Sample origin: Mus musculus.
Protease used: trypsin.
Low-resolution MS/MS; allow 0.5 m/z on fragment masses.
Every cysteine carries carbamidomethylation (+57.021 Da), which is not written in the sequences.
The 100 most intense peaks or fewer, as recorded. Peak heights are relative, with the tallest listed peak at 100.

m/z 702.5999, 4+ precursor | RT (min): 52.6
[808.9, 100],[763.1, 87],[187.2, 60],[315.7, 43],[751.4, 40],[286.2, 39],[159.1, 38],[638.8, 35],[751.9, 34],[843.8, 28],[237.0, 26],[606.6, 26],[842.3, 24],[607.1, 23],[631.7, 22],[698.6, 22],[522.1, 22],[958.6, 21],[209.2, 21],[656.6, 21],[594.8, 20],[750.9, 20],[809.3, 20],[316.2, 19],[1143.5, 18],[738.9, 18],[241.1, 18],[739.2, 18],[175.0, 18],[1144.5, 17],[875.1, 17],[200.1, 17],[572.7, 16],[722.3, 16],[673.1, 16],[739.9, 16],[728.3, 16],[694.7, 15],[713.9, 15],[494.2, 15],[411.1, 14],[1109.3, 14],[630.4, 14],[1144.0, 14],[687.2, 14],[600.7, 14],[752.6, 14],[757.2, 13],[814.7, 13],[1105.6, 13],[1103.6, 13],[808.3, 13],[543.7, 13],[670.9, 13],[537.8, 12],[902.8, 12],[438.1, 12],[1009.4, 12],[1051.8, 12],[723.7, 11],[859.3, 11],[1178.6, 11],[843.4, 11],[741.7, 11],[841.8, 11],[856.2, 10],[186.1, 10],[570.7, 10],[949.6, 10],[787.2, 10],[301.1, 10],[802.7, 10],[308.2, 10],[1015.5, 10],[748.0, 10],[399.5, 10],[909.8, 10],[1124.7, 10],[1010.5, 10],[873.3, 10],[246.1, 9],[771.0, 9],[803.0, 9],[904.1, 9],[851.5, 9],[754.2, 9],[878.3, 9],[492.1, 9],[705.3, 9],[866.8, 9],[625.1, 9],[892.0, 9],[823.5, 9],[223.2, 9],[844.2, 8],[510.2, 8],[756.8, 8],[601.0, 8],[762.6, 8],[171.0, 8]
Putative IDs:
  SVVVHAGEDDLGKGGNQASLQN[+0.9840]GNAGRR, strong
Modifications: deamidation on N22; Formula: C113H187N41O43; Calculated monoisotopic mass: 2806.3706 Da; Precursor mass error: -0.1 ppm; Matched intensity: 26%; Backbone bonds with an ion: 10 of 27; Organism: Mus musculus; Precursor neutral mass: 2806.370 Da; Order not fixed by the main ion series: S1-V2, V4-H5, A6-D9, L11-K13, G15-L20, Q21-N22, G23-R27
Peak assignments: a_2 (159.1) | y_1 (175.0) | b_2 (187.2) | b_3 (286.2) | y_6(2+) (315.7) | b_5 (522.1) | y_6 (630.4) | y_19(3+) (638.8) | y_14(2+) (722.3) | y_15(2+) (750.9) | y_23(3+) (763.1) | y_8 (873.3) | b_10 (1009.4) | b_10 M+1 (1010.5) | y_23(2+) (1143.5)